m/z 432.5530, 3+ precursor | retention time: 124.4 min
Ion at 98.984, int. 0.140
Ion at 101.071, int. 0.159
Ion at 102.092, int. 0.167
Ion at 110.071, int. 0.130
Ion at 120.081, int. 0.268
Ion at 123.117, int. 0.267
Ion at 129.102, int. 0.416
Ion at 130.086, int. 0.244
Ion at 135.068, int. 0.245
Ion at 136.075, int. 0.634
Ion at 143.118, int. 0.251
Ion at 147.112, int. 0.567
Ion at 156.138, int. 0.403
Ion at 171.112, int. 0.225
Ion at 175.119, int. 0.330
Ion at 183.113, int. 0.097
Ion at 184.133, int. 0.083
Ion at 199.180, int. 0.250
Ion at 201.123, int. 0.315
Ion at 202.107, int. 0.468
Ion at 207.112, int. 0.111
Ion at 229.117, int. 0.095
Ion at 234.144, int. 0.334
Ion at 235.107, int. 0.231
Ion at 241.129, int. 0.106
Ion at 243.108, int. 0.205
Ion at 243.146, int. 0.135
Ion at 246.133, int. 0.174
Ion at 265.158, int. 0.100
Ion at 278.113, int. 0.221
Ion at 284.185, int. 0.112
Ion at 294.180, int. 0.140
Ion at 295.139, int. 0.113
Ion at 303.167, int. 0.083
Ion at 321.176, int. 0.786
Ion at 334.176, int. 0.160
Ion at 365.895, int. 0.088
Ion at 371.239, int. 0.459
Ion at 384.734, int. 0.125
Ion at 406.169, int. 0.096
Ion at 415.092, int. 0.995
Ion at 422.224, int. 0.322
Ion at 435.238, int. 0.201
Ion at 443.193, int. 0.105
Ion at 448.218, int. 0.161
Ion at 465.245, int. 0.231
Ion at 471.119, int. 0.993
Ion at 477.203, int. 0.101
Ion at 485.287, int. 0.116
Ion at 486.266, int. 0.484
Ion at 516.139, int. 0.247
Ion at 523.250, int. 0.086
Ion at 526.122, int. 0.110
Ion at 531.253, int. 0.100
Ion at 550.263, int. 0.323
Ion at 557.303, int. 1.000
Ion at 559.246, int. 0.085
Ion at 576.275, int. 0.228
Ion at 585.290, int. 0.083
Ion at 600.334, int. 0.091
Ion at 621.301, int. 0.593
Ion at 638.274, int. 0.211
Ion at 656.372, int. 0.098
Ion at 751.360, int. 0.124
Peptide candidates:
1. VAYNQVADIM[Oxidation]R | confident
Modifications: oxidation on M10
Monoisotopic mass: 1294.6340 Da
Mass error: +2.5 ppm
Intensity explained: 32%
Bond coverage: 8 of 10
Protein: Fast skeletal muscle myosin light polypeptide 3 (mylz3, Q9I8U7)
Protein positions: 28-38
Species: Danio rerio
Measured neutral mass: 1294.637 Da
Annotation: imm. Q = 101.07, imm. Y = 136.08, a2 = 143.12, b2 = 171.11, y1 = 175.12, b3 = 334.18, y3-CH4SO = 371.24, y3 = 435.24, b4 = 448.22, y4-CH4SO = 486.27, y4 = 550.26, y5-CH4SO = 557.30, b5-NH3 = 559.25, b5 = 576.28, y5 = 621.30, y6-CH4SO = 656.37

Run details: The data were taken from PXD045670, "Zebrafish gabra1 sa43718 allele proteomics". Derived from Danio rerio. Experimental condition: material: whole brain homogenate. The proteins underwent trypsin digestion. Tandem mass spectra were obtained on Q Exactive.